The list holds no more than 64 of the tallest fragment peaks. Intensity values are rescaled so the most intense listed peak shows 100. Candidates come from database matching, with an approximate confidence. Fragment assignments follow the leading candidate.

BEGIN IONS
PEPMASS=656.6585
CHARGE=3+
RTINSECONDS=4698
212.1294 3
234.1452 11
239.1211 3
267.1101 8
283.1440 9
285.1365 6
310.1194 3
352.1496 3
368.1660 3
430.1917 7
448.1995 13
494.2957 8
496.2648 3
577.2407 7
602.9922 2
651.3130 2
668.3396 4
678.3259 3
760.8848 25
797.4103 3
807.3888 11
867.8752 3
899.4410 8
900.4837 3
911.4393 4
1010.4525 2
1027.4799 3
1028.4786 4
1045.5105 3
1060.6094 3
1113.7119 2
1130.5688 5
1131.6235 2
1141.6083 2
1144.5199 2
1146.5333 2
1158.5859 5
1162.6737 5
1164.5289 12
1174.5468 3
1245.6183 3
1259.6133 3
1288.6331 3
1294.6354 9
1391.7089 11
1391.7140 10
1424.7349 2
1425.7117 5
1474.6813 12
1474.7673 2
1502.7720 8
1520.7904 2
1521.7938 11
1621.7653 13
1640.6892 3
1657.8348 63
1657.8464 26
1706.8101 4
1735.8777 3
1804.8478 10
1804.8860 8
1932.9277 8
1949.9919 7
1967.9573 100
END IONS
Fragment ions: y2 (234.15) | a2 (283.14) | b3-H2O (430.19) | b3 (448.20) | y4 (494.30) | b4 (577.24) | y13²⁺ (760.88) | b15²⁺ (911.44) | b9-NH3 (1144.52) | y12 (1391.71) | b12 (1474.68) | y13-H2O (1502.77) | y14 (1657.83) | b15-NH3 (1804.85) | y15 (1804.89) | parent (1967.96)
Interpretation: YFHETETPRPTDFLSK
Assignment confidence: 90%
Other contenders: none
Mods: none
Chemical formula: C90H130N22O28
Share of listed intensity explained: 55%
Bond coverage: 7 of 15
Neutral mass: 1966.954 Da

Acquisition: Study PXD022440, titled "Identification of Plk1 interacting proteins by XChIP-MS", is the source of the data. The origin of the sample is Xenopus laevis. The sample: material: chromatin immunoprecipitate from sperm nuclei replicated in egg extract; extract: formaldehyde cross-linked chromatin immunoprecipitation, in-gel tryptic digest. Proteins were proteolysed with trypsin. For these measurements the instrument was TripleTOF 4600.